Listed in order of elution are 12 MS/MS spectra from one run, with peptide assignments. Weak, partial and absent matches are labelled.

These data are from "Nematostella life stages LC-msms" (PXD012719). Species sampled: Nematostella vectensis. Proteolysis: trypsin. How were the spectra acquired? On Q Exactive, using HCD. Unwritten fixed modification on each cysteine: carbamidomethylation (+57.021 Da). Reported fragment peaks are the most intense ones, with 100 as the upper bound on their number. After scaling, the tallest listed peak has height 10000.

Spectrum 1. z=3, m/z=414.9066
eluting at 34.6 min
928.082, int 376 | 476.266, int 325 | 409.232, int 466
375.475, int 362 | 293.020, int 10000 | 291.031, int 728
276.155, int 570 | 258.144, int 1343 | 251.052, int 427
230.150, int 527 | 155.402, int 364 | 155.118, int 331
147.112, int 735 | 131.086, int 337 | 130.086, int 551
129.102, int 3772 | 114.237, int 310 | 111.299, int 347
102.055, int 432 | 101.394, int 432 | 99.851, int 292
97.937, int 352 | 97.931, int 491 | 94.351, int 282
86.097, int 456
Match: no peptide assigned
Neutral mass: 1241.698 Da

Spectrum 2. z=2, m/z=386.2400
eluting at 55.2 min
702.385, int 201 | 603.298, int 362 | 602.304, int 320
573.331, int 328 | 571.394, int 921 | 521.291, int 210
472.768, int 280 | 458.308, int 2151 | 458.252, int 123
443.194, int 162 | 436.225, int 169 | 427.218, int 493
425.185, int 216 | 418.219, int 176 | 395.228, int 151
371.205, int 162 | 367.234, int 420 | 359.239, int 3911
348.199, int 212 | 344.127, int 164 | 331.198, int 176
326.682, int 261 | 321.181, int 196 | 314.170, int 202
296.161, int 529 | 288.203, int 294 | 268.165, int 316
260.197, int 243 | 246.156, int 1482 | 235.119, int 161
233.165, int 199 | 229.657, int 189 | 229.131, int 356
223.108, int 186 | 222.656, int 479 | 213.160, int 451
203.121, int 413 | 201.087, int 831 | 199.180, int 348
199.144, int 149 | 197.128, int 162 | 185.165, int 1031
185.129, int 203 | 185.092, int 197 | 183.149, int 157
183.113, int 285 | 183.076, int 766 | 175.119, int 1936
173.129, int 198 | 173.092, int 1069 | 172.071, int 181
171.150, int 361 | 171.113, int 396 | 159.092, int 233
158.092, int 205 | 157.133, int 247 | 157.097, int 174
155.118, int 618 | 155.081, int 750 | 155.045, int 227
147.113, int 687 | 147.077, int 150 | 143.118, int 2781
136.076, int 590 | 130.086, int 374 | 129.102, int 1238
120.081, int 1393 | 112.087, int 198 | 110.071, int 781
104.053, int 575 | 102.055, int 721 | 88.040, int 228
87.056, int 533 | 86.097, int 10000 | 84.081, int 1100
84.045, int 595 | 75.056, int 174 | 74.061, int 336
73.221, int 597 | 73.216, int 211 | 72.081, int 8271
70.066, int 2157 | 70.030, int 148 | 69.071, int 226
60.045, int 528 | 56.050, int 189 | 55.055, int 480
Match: EALVLAR
How sure: fair, 75%
Lower-ranked matches: another sequence or form - speculative, 25%
Neutral mass: 770.465 Da
Peak identities: 175.12 -> y1, 246.16 -> y2, 359.24 -> y3, 458.31 -> y4, 229.66 -> y4++, 571.39 -> y5, 201.09 -> b2, 314.17 -> b3, 158.09 -> y1-NH3, 229.13 -> y2-NH3, 183.08 -> b2-H2O, 296.16 -> b3-H2O, 395.23 -> b4-H2O, 102.06 -> a1, 173.09 -> a2, 157.13 -> AL-CO internal, 185.13 -> AL internal, 185.17 -> LV-CO internal, 213.16 -> LV internal, 72.08 -> imm(V), 84.05 -> imm(E-H2O), 86.10 -> imm(L/I), 112.09 -> imm(R-NH3)

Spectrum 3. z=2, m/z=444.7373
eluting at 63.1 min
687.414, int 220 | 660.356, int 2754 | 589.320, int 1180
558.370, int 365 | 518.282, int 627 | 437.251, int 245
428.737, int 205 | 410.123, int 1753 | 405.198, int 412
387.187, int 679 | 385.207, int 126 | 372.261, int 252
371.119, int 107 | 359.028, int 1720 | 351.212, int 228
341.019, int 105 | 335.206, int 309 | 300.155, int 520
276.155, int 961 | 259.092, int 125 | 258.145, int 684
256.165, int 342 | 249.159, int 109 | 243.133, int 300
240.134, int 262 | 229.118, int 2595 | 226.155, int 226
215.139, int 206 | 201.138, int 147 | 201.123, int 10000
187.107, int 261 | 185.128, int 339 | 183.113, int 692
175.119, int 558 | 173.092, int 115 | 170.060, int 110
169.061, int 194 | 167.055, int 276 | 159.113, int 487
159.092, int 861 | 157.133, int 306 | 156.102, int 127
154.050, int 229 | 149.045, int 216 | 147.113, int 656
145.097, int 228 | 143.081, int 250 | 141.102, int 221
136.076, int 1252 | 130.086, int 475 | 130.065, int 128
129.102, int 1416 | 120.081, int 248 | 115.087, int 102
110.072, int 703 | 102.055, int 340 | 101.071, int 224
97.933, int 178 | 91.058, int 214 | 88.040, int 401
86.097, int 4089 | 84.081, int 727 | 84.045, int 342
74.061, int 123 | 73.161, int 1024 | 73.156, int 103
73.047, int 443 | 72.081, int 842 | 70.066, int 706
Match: unknown
Neutral mass: 887.460 Da

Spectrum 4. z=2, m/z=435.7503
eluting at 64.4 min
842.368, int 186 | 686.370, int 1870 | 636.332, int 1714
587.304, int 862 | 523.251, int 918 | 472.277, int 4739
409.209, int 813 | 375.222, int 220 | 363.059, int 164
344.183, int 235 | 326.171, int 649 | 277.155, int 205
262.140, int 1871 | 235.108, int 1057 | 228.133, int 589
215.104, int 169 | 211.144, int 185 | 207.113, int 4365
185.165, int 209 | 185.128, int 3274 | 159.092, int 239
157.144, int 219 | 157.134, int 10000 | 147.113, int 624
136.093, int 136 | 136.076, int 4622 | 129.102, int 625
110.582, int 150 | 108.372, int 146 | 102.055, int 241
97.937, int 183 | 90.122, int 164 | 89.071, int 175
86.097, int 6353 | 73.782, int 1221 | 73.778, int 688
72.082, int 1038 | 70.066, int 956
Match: ALVPDEVK
How sure: speculative, 35%
Lower-ranked matches: another sequence or form - fair, 65%
Neutral mass: 869.486 Da
Peak identities: 147.11 -> y1, 375.22 -> y3, 587.30 -> y5, 686.37 -> y6, 185.13 -> b2, 129.10 -> y1-H2O, 157.13 -> a2, 70.07 -> imm(P), 72.08 -> imm(V), 86.10 -> imm(L/I), 102.06 -> imm(E)

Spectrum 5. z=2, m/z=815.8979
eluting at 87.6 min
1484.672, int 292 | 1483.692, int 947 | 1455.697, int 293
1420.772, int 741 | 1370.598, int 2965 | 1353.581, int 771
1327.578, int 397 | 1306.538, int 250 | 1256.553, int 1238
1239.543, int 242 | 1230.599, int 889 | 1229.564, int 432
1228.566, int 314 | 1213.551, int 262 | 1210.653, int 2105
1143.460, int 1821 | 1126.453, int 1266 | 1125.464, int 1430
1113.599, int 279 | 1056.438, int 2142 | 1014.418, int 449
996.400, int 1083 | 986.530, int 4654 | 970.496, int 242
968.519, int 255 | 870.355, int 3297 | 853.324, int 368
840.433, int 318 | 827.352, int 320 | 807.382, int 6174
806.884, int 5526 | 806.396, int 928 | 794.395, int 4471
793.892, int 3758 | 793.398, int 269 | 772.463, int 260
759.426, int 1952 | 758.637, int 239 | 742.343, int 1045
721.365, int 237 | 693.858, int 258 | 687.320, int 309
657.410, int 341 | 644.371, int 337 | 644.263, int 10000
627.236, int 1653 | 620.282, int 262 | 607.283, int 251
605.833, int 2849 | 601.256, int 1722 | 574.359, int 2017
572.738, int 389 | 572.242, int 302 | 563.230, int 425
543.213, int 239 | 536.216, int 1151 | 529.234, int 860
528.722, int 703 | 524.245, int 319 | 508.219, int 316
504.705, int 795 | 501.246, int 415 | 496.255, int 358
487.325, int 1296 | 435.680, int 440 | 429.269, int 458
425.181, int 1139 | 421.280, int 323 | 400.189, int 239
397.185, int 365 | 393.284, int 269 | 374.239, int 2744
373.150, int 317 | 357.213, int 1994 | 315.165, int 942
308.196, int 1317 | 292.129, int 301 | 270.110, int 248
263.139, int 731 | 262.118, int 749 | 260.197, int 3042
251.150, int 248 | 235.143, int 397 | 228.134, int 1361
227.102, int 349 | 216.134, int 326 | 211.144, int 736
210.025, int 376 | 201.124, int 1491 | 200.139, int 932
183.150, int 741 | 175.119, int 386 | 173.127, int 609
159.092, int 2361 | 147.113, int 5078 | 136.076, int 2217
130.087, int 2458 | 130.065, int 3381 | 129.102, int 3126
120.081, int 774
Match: unknown
Neutral mass: 1629.781 Da

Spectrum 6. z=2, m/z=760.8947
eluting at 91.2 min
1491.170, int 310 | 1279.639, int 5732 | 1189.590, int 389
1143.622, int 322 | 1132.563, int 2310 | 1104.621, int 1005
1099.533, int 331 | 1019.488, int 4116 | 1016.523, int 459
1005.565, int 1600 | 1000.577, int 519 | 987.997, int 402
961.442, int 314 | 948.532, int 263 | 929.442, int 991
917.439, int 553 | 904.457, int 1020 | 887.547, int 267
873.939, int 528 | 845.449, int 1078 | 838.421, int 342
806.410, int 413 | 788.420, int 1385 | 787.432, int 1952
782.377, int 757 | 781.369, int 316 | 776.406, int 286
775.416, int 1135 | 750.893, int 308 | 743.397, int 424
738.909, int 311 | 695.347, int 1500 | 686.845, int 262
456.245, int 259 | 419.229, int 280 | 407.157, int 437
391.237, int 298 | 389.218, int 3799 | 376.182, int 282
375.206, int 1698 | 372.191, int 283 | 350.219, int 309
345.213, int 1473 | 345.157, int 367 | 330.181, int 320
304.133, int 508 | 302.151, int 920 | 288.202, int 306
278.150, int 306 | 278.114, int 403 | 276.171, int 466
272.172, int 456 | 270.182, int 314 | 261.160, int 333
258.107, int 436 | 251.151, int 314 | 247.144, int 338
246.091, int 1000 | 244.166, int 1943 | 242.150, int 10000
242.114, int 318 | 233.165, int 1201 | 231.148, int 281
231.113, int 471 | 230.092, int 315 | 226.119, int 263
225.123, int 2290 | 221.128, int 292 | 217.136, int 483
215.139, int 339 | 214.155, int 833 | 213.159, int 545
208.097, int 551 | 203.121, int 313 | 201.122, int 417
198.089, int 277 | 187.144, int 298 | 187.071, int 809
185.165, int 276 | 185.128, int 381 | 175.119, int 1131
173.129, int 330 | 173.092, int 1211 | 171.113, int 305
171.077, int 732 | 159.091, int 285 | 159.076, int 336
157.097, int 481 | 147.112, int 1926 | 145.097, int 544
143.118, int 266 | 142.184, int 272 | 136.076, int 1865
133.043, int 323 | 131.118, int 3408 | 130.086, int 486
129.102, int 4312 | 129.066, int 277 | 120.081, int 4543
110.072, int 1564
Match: unidentified
Neutral mass: 1519.775 Da

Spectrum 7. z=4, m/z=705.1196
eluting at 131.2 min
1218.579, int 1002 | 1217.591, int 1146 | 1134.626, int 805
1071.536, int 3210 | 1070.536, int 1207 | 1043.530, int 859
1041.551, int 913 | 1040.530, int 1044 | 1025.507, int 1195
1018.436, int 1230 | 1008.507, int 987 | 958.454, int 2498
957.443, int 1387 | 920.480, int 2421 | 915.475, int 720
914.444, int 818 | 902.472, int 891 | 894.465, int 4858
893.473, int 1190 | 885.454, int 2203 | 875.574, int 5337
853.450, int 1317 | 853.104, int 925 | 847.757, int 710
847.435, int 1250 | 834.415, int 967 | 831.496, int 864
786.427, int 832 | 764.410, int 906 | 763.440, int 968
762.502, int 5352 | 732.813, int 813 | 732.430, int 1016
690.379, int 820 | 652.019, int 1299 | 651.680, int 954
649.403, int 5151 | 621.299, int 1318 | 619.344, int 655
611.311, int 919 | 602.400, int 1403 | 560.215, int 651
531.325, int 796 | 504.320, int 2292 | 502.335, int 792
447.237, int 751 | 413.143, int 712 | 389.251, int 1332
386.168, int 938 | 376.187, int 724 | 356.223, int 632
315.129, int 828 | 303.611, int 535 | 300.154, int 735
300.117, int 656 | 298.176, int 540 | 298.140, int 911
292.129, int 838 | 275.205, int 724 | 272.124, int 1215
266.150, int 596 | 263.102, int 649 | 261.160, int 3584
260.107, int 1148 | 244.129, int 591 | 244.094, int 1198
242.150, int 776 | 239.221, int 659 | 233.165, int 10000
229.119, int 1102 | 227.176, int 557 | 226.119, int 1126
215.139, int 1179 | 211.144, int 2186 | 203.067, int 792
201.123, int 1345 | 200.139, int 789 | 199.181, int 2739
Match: LFDSICNNKWFTDTSIILFLNKK
How sure: good, 90%
Neutral mass: 2816.449 Da
Residues the ladder does not order: L1-F2, S4-I16
Peak identities: 275.21 -> y2, 389.25 -> y3, 502.34 -> y4, 649.40 -> y5, 875.57 -> y7, 853.10 -> y21+++, 261.16 -> b2, 376.19 -> b3, 233.17 -> a2

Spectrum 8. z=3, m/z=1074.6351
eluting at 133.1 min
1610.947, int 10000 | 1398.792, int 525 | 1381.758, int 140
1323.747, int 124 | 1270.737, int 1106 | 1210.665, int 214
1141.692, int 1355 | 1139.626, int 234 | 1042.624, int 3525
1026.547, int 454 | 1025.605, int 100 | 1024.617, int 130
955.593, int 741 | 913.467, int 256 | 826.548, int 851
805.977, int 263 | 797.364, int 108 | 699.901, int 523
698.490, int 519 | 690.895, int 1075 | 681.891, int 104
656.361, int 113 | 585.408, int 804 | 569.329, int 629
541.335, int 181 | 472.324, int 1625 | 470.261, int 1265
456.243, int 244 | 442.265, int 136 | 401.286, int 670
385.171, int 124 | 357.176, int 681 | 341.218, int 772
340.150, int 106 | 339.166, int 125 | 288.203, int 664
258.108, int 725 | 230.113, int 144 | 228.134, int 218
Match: unassigned
Neutral mass: 3220.883 Da

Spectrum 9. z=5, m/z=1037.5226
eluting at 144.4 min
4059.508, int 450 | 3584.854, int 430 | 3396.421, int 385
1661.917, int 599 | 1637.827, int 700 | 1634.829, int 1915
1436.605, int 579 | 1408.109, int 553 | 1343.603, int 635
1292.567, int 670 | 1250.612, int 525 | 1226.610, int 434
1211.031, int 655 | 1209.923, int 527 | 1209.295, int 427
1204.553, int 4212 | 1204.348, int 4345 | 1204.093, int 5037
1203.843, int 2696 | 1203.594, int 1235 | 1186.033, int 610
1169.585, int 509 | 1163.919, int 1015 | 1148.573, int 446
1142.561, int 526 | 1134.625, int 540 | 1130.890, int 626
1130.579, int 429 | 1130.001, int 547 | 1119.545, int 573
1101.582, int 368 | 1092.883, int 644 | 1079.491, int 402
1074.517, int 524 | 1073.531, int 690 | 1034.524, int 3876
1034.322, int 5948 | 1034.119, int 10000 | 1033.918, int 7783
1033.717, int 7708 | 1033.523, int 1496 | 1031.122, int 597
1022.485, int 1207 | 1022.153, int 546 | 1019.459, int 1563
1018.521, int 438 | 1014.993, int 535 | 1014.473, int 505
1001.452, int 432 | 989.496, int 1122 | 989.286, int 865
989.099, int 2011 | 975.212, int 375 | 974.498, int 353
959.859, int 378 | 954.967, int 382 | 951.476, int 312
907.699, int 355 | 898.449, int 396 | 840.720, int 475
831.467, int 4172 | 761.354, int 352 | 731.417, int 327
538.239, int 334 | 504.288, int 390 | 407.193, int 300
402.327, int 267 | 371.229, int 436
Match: unknown
Neutral mass: 5182.577 Da

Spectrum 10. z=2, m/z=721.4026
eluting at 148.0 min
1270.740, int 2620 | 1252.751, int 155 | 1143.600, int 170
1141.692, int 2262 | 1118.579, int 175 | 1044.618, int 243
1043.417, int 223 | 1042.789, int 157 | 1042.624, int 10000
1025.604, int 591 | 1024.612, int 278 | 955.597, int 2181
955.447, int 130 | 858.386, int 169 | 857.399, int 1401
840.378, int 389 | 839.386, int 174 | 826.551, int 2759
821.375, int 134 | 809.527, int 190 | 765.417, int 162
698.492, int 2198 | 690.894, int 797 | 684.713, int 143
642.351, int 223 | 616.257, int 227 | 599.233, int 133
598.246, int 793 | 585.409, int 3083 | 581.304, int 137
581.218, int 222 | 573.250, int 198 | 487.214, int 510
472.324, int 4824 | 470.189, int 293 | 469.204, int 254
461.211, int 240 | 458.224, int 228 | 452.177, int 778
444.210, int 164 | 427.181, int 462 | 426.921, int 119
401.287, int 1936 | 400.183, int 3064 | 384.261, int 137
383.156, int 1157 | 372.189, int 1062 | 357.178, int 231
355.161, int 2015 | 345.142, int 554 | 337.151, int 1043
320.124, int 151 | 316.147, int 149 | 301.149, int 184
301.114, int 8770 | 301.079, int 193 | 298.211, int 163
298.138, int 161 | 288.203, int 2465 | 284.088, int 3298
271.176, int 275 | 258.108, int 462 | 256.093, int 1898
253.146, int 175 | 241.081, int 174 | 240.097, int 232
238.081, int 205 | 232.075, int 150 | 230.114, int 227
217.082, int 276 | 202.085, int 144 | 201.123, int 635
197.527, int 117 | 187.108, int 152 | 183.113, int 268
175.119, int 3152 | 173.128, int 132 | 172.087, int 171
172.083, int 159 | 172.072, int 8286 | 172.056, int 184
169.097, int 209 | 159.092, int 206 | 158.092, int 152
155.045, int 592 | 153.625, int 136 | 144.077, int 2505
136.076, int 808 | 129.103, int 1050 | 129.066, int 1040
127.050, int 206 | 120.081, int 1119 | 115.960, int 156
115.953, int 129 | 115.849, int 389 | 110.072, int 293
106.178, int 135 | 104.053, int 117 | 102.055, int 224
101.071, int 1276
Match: none found
Neutral mass: 1440.791 Da

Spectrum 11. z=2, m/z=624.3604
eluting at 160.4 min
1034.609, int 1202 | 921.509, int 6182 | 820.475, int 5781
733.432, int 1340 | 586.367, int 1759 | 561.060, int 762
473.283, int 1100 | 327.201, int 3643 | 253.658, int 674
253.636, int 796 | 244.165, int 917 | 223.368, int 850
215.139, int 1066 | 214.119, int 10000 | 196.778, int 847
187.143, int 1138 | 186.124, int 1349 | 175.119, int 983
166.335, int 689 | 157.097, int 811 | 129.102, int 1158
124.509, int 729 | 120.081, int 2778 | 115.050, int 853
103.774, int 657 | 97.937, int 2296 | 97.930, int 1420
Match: no reliable match
Neutral mass: 1246.706 Da

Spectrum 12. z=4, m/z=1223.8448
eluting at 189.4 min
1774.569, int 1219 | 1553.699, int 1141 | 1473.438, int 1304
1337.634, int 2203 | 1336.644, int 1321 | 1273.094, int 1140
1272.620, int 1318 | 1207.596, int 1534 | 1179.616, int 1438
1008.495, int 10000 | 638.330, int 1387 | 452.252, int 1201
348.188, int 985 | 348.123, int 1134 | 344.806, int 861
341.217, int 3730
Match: unassigned
Neutral mass: 4891.350 Da